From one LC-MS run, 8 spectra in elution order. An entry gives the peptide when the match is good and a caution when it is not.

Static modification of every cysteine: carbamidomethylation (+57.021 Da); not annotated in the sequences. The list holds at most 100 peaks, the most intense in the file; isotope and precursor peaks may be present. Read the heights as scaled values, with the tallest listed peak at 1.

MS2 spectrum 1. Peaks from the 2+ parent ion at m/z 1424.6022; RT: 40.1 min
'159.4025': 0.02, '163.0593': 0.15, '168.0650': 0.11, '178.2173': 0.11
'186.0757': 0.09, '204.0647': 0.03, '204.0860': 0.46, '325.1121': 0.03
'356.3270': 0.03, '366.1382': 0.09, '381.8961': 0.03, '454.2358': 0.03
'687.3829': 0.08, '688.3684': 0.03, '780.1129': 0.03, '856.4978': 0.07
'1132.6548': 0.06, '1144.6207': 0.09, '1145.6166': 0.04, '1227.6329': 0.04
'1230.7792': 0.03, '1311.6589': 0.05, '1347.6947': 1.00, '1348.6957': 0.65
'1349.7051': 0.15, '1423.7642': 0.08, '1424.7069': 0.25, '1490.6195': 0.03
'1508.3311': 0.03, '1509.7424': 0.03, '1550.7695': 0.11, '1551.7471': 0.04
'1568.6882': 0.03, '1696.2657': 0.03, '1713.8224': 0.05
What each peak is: no assignments
Proposed peptides: not identified
Observed mass: 2847.190 Da

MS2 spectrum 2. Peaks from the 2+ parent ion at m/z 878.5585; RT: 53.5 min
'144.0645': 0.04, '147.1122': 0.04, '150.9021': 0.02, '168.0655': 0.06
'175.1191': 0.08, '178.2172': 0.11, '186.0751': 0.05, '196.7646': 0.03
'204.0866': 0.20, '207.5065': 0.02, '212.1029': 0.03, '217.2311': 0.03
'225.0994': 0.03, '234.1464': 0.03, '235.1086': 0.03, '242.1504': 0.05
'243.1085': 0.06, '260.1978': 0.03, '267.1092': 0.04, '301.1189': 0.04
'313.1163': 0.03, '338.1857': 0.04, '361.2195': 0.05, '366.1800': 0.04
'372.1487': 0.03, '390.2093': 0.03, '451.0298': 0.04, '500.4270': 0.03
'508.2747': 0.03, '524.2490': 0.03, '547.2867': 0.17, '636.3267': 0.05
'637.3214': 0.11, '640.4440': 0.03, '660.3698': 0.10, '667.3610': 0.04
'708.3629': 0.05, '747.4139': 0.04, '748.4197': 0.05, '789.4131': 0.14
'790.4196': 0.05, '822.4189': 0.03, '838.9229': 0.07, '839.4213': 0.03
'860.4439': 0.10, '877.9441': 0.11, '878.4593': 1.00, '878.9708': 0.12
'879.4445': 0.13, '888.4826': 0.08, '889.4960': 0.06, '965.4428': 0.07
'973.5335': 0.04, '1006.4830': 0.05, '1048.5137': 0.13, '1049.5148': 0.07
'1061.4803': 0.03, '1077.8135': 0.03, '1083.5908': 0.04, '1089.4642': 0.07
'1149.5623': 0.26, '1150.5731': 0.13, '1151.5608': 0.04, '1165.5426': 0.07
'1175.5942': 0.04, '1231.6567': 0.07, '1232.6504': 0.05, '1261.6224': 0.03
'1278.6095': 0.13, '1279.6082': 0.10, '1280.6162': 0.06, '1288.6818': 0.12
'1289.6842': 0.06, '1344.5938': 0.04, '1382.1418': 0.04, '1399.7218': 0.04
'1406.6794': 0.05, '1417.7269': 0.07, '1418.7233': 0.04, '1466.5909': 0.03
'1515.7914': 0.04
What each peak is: no assignments
Proposed peptides: unidentified
Observed mass: 1755.102 Da
A peptide near this m/z would explain some peaks: FSNQETCVEIGESVR (2+, m/z 877.90): y1 175.1191, b2 235.1086, y3 361.2195, y5 547.2867, y6 660.3698, y7 789.4131, y8 888.4826, y9 1048.5137, y10 1149.5623

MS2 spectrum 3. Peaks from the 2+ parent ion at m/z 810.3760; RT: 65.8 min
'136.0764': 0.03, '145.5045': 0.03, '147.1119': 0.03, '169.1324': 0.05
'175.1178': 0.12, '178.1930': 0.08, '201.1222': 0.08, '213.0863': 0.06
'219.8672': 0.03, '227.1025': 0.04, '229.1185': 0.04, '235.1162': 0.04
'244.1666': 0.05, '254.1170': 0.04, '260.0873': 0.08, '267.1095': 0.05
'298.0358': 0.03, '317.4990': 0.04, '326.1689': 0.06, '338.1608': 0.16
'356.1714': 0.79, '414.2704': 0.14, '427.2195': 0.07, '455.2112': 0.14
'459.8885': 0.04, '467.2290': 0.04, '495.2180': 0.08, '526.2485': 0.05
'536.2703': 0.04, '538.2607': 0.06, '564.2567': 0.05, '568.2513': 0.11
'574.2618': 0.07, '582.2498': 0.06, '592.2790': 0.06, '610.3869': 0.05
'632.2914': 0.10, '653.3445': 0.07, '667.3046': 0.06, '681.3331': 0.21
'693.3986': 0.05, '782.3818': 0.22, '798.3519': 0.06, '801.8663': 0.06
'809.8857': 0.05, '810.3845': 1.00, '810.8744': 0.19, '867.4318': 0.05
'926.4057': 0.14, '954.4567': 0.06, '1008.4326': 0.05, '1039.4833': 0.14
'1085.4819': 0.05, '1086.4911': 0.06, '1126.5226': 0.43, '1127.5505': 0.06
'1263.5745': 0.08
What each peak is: no assignments
Proposed peptides: unidentified
Observed mass: 1618.737 Da

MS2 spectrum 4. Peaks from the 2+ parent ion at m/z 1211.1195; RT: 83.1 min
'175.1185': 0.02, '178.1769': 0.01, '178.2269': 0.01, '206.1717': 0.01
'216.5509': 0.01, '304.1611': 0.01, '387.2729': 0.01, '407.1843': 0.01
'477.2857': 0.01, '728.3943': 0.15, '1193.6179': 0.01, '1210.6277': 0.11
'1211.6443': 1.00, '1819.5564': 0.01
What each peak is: y1 +R 175.1185, b7 728.3943, y11-NH3 1193.6179
Proposed peptides:
1) GNKSILDADPEAQALLEISGHSR - uncertain, 60%
2) anything else - uncertain, 40%
Observed mass: 2420.224 Da

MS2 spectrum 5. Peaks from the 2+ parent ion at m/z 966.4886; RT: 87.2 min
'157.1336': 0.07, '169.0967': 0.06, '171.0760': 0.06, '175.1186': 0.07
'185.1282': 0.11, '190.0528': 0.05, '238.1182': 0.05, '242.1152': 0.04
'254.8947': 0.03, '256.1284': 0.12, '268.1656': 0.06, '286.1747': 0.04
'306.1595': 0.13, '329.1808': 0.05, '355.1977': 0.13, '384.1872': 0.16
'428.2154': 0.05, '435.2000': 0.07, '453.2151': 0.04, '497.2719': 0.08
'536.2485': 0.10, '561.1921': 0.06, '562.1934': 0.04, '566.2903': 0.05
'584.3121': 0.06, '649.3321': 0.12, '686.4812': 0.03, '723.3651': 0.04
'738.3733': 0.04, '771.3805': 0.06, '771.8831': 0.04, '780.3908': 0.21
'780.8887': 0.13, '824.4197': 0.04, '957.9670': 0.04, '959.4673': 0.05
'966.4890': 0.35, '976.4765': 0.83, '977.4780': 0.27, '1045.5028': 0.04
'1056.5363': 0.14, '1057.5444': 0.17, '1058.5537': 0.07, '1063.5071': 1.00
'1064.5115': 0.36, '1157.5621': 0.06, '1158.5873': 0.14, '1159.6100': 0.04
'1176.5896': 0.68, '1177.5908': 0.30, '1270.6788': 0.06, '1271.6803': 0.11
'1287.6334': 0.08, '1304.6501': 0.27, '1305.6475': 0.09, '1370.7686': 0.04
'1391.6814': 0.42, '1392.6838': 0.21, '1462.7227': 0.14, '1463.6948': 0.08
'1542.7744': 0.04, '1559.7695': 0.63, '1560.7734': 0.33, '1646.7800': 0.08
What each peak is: no assignments
Proposed peptides: unknown
Observed mass: 1930.963 Da

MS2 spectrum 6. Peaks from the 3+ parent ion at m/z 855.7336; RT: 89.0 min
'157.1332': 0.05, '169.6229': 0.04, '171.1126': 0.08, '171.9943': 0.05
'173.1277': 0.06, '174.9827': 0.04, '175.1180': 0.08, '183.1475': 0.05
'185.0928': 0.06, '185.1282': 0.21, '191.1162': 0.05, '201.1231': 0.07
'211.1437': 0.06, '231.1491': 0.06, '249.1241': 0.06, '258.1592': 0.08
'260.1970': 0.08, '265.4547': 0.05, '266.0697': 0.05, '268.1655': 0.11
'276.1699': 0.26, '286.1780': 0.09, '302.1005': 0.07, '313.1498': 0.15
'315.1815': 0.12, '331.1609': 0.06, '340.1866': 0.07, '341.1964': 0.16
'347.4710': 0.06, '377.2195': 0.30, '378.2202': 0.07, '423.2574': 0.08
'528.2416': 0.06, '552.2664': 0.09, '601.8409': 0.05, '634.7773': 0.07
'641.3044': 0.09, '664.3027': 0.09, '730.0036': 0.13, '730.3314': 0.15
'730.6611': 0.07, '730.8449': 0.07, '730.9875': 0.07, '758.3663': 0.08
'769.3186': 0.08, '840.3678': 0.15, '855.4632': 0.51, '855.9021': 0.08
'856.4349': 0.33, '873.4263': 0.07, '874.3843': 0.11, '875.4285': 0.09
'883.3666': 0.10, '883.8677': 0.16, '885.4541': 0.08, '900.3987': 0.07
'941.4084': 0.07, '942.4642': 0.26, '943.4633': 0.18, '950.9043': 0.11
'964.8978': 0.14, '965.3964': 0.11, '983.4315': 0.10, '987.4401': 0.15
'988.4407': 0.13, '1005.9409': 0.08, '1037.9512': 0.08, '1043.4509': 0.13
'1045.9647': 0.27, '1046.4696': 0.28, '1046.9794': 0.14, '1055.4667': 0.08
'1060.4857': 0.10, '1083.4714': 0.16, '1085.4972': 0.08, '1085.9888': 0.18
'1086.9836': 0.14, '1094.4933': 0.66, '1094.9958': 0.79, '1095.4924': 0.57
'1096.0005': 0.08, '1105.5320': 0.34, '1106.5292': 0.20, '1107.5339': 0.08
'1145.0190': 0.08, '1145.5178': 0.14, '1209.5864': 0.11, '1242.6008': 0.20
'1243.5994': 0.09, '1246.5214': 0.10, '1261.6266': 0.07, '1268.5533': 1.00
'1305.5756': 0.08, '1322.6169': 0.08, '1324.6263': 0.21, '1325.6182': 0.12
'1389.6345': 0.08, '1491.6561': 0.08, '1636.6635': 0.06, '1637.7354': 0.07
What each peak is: no assignments
Proposed peptides: not identified
Observed mass: 2564.179 Da

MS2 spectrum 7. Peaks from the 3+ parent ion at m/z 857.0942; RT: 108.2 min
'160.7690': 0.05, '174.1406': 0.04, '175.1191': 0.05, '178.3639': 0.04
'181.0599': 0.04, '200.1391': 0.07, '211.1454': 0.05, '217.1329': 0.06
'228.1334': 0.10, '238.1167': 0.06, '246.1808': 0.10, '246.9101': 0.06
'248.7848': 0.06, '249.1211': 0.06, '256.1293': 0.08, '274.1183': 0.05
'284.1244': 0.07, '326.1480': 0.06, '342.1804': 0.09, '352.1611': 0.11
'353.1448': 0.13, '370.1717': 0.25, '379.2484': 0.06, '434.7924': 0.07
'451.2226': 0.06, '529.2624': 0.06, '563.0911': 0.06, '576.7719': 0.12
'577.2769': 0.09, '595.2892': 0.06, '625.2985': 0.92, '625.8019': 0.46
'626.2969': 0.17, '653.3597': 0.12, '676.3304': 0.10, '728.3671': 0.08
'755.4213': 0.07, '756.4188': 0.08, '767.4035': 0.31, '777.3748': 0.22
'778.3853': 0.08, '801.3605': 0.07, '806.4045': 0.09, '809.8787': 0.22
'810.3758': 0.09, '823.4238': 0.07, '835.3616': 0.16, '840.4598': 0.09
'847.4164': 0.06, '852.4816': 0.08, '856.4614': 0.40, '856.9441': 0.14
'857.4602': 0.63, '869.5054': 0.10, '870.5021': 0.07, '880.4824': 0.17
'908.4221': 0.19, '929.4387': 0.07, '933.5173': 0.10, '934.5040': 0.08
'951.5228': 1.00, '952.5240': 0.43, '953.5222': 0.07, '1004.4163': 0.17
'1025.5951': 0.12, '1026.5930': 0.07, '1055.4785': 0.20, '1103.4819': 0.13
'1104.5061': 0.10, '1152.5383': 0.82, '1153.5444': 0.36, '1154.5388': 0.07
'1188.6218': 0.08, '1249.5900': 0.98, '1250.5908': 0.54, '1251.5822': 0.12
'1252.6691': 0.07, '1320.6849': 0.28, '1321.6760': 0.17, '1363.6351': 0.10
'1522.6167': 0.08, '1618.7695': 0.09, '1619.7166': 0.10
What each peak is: no assignments
Proposed peptides: unidentified
Observed mass: 2568.261 Da

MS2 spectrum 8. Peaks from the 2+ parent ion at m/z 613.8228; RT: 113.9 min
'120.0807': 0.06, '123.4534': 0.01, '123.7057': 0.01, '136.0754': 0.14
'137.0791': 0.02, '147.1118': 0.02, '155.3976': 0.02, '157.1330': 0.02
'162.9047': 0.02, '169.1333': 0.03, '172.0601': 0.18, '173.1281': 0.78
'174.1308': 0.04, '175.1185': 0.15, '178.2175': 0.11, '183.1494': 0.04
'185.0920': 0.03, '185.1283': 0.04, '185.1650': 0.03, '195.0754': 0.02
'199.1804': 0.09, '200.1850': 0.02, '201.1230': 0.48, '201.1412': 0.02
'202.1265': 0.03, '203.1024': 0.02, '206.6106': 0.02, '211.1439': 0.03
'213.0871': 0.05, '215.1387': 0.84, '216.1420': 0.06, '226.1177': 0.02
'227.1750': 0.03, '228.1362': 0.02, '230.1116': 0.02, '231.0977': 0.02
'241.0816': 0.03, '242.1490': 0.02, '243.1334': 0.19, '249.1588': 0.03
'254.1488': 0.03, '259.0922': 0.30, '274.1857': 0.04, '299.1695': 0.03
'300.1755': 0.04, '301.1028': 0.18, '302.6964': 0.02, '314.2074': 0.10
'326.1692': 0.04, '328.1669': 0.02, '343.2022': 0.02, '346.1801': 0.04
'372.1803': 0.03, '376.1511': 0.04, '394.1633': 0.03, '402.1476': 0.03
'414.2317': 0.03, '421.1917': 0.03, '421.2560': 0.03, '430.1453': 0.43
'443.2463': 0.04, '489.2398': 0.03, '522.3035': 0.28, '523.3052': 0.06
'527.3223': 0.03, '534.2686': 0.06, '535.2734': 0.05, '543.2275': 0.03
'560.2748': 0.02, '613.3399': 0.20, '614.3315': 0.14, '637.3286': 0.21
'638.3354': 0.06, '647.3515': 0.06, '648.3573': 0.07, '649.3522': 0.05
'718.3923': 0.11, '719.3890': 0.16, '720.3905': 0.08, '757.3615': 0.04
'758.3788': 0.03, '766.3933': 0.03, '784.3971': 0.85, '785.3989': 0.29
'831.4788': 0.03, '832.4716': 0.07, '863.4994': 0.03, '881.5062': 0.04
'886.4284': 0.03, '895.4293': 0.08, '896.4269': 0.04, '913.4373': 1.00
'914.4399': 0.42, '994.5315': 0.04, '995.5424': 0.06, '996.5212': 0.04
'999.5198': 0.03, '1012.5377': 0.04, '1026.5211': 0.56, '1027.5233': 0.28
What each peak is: no assignments
Proposed peptides: not identified
Observed mass: 1225.631 Da
A peptide near this m/z would explain some peaks: ETYLAILMDR (2+, m/z 612.82): y1 175.1185, b2 231.0977, b3 394.1633, y4 534.2686, y5 647.3515, y6 718.3923, y7 831.4788

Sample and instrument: The origin of the sample is Homo sapiens. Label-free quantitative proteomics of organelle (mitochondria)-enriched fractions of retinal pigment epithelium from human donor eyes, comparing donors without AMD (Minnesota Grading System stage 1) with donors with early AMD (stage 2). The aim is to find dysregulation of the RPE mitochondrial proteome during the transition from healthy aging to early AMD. The protein sample was treated with trypsin for digestion. Mass spectrometer used: Orbitrap Fusion Lumos.